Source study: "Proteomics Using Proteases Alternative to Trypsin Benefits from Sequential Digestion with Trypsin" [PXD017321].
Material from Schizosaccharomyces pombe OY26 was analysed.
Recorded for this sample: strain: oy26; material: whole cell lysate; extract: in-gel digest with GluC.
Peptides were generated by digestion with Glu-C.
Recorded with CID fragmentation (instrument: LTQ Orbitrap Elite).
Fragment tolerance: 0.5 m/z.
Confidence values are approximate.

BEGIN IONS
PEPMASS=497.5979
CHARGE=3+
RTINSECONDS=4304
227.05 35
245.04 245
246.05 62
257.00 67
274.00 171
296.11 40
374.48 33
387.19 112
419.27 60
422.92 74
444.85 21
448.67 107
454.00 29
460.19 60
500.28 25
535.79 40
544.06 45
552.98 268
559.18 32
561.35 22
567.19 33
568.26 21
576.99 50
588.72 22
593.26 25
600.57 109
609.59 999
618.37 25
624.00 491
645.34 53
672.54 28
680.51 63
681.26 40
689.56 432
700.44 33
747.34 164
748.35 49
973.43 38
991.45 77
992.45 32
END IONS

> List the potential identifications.
LC[Carbamidomethyl]LLPGHRIGEPE [almost certain]

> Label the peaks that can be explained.
609.59,y11 2+
624.00,b11 2+
689.56,y12 2+
552.98,y10 2+
245.04,y2
274.00,b2
387.19,b3
600.57,y11-H2O 2+ or y11-NH3 2+
448.67,b12 3+
991.45,y9
419.27,y7 2+
973.43,y9-H2O
227.05,y2-H2O
700.44,y6
992.45,y9 iso1
559.18,b10 2+
672.54,b12 2+
500.28,b4

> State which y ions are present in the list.
y2, y6, y7, y9, y10, y11 and y12.